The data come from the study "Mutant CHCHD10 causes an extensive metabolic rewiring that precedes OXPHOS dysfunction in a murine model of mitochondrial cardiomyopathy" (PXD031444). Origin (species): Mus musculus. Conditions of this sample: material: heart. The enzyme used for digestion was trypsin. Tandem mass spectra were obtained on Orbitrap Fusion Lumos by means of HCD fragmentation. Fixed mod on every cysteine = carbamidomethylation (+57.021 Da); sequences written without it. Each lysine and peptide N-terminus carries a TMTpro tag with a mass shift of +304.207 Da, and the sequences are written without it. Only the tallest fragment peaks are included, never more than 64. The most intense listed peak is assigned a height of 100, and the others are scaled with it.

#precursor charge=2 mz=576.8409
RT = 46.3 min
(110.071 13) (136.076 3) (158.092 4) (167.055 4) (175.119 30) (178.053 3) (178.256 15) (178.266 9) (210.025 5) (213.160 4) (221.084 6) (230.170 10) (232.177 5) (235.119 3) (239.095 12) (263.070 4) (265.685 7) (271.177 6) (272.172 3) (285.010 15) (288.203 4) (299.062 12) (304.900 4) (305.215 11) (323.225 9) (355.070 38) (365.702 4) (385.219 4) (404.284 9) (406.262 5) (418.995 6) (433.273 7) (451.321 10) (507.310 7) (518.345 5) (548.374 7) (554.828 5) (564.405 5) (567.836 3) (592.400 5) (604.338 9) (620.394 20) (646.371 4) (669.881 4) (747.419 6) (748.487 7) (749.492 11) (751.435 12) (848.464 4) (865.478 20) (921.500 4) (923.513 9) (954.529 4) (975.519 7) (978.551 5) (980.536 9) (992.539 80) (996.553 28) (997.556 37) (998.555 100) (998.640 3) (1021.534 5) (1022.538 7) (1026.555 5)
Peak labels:
175.119,y1
288.203,y2
646.371,y5
747.419,y6
406.262,b1
507.310,b2
620.394,b3
751.435,b4
865.478,b5
158.092,y1-NH3
271.177,y2-NH3
385.219,y3-NH3
365.702,y6-NH3^2
592.400,a3
567.836,parent-H2O^2
305.215,cleaved tag
Proposed sequence: TTLMNIR
Conf.: 0.99
Formula: C43[13C]7H90N12[15N]2O14S
Monoisotopic mass: 1151.6657 Da
Share of listed intensity explained: 20%
Taxon: Mus musculus
Measured neutral mass: 1151.667 Da
Residues whose order the peaks leave open: none